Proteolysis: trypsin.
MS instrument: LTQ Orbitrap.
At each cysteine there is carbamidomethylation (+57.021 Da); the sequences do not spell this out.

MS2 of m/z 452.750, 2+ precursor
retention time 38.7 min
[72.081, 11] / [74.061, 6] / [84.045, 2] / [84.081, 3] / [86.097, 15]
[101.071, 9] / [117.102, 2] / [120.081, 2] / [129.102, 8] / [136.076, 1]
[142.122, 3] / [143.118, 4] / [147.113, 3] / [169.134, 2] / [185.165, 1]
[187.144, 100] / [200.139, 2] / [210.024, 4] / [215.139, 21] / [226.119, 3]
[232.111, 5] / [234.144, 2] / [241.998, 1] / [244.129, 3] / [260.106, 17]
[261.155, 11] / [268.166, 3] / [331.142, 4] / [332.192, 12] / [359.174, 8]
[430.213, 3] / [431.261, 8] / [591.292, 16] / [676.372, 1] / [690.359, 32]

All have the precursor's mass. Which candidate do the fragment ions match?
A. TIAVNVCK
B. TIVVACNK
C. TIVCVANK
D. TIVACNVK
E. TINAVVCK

Selected: C, TIVCVANK.

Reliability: almost certain, 99%
Interpreted peaks: 72.08 imm V, 74.06 a1, 84.08 imm K-NH3, 86.10 imm L/I, 129.10 y1-H2O, 147.11 y1, 187.14 a2, 215.14 b2, 232.11 int(VC-CO), 244.13 y2-NH3, 260.11 int(VC), 261.16 y2, 331.14 int(CVA), 332.19 y3, 359.17 int(VCV), 430.21 int(VCVA), 431.26 y4, 591.29 y5, 690.36 y6